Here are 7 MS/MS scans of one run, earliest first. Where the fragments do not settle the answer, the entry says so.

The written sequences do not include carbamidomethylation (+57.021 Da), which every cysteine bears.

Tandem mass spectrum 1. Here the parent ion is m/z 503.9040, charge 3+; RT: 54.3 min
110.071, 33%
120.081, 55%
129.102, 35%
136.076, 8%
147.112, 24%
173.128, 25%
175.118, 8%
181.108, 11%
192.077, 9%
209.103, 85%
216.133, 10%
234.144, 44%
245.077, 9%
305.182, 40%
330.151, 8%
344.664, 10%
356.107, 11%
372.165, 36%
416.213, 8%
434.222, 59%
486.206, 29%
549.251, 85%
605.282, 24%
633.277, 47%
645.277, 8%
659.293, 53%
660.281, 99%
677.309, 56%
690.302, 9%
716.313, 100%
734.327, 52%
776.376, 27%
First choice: AHYGGFTVQN[+0.9840]EASK
Est. probability: 0.99
Interpreted peaks:
110.071	Imm-H
120.081	Imm-F
129.102	y(1)-18
136.076	Imm-Y
147.112	y(1)
181.108	a(2)
209.103	b(2)
216.133	y(2)-18
234.144	y(2)
245.077	internal-N[+0.9840]E
305.182	y(3)
330.151	y(6)-18^2+
372.165	b(3)
416.213	y(4)-18
434.222	y(4)
486.206	b(5)
549.251	y(5)
605.282	a(6)
633.277	b(6)
659.293	y(6)-18
660.281	y(6)-17
677.309	y(6)
716.313	b(7)-18
734.327	b(7)
776.376	y(7)

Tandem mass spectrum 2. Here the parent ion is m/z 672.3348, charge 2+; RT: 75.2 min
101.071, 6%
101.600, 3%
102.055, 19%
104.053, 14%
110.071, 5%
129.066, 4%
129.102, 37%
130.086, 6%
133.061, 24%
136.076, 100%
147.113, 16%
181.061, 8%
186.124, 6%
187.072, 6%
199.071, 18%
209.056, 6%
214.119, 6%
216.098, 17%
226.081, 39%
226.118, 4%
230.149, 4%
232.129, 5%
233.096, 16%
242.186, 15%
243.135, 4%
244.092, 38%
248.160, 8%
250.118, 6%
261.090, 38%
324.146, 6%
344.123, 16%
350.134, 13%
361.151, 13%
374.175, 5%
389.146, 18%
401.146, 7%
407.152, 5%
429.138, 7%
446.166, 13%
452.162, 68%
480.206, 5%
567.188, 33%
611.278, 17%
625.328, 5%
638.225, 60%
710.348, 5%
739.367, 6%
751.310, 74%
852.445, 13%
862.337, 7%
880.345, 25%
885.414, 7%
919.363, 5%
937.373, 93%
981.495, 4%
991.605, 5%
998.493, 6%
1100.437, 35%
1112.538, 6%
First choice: MELKPGDNLNVN
Est. probability: 0.85
Interpreted peaks:
102.055	Imm-E
104.053	Imm-M
133.061	y(1)
214.119	y(2)-18
232.129	y(2)
233.096	a(2)
261.090	b(2)
374.175	b(3)
885.414	b(8)
998.493	b(9)
1112.538	b(10)

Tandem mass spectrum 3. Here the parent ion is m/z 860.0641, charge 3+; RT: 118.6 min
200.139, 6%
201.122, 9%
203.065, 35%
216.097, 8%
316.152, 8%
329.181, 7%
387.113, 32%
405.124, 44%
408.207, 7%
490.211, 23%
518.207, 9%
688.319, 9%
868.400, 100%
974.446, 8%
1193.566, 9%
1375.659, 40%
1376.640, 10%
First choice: SDSDILTNIEDPSSHVPEFSSSSK
Est. probability: 0.90
Interpreted peaks:
203.065	b(2)
216.097	internal-TN
329.181	internal-LTN
387.113	b(4)-18
405.124	b(4)
408.207	y(4)
490.211	a(5)
518.207	b(5)
688.319	y(13)^2+
868.400	y(8)
974.446	y(18)^2+

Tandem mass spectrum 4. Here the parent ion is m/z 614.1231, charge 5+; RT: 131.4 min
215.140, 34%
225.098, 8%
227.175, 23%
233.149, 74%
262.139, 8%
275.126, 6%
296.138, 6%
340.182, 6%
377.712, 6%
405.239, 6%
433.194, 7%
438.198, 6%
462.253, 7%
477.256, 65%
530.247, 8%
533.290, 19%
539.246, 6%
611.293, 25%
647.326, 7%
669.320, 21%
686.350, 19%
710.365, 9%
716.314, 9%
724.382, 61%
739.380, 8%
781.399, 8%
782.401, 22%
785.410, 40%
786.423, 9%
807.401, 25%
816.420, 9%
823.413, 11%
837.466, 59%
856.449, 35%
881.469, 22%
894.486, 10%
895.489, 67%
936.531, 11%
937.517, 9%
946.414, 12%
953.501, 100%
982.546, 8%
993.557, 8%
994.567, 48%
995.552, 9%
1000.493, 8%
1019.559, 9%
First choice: LLSHCLLVTLASHHPADFTPAVH[+15.9949]ASLDK
Est. probability: 0.40
Interpreted peaks:
215.140	internal-TL
225.098	internal-SH
227.175	b(2)
262.139	y(2)
275.126	internal-HH
433.194	internal-ASHH
462.253	y(4)
477.256	y(9)^2+
533.290	y(5)
611.293	b(5)
669.320	y(6)-17
686.350	y(6)
724.382	b(6)
785.410	y(7)
837.466	b(7)
856.449	y(8)
936.531	b(8)
953.501	y(9)
1019.559	b(9)-18

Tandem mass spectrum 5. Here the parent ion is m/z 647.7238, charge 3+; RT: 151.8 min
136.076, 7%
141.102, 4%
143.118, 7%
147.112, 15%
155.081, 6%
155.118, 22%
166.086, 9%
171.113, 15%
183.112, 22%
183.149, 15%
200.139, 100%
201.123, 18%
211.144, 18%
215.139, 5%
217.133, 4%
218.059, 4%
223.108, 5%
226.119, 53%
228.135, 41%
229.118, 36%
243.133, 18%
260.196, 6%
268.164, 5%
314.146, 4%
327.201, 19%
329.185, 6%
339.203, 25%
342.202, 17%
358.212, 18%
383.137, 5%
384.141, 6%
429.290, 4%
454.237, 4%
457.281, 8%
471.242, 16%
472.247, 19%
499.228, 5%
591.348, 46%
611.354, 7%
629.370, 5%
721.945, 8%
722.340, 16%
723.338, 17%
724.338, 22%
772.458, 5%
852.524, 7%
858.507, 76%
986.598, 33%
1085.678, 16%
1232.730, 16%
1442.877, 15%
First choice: NLVATPLFVKPGIPFSIK
Est. probability: 0.99
Interpreted peaks:
143.118	internal-VA-28
147.112	y(1)
155.081	internal-PG
171.113	internal-VA
183.112	internal-SI-18
183.149	internal-PL-28
200.139	a(2)
201.123	internal-SI
211.144	internal-PL
228.135	b(2)
260.196	y(2)
268.164	internal-PGI
327.201	b(3)
358.212	internal-PLF
457.281	internal-PLFV
591.348	y(5)
721.945	y(13)^2+
772.458	y(14)^2+
858.507	y(8)
986.598	y(9)
1085.678	y(10)
1232.730	y(11)
1442.877	y(13)

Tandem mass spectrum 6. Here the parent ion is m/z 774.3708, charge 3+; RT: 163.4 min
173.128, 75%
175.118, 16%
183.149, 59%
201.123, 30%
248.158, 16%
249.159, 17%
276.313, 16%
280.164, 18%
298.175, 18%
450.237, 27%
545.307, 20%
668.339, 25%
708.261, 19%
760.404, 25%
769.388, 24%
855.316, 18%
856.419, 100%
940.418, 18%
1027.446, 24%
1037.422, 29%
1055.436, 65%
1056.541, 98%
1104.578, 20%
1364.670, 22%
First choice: NDNDNIFLSPLSISTAFAMTK, carrying a sodium ion in place of a proton (+21.982 Da) at an undetermined site
Est. probability: 0.40
Interpreted peaks:
173.128	internal-LS-28
201.123	internal-LS
248.158	y(2)
280.164	internal-LSP-18
298.175	internal-LSP
450.237	y(4)
668.339	y(6)
708.261	b(6)
769.388	y(7)
855.316	b(7)
856.419	y(8)
1027.446	a(9)
1037.422	b(9)-18
1055.436	b(9)
1056.541	y(10)

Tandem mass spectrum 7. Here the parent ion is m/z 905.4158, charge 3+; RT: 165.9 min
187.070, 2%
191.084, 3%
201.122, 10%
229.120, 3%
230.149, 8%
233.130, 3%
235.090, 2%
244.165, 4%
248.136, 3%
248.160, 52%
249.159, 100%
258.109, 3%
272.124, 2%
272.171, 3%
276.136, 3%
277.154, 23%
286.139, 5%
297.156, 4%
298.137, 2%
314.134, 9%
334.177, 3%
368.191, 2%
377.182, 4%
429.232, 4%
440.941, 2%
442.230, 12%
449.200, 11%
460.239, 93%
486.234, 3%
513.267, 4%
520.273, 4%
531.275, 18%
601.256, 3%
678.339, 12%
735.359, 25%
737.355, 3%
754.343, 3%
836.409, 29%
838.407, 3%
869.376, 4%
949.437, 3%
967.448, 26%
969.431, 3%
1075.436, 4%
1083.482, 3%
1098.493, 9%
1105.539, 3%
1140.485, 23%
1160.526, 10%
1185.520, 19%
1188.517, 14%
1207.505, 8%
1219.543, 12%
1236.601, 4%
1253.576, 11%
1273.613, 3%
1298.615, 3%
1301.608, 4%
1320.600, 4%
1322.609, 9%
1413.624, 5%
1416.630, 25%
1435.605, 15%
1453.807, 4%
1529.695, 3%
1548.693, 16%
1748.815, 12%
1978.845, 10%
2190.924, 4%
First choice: YLGDVDATMSILDISMMTGFAPDTK, carrying a sodium ion in place of a proton (+21.982 Da) at an undetermined site
Est. probability: 0.90
Interpreted peaks:
201.122	internal-SI
229.120	internal-LD
230.149	y(2)-18
248.160	y(2)
249.159	a(2)
272.124	internal-GDV
277.154	b(2)
286.139	internal-LGD
314.134	internal-PDT
334.177	b(3)
368.191	y(7)^2+
377.182	internal-TGFA
429.232	internal-SILD
442.230	y(4)-18
449.200	b(4)
460.239	y(4)
513.267	y(5)-18
531.275	y(5)
678.339	y(6)
735.359	y(7)
836.409	y(8)
949.437	y(9)-18
967.448	y(9)
1075.436	b(10)
1098.493	y(10)
1160.526	a(11)
1185.520	y(11)
1188.517	b(11)
1219.543	y(23)^2+
1273.613	a(12)
1298.615	y(12)
1301.608	b(12)
1413.624	y(13)
1416.630	b(13)
1529.695	b(14)

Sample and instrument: Protease for the digest: trypsin. Tandem mass spectra were obtained on Q Exactive Plus.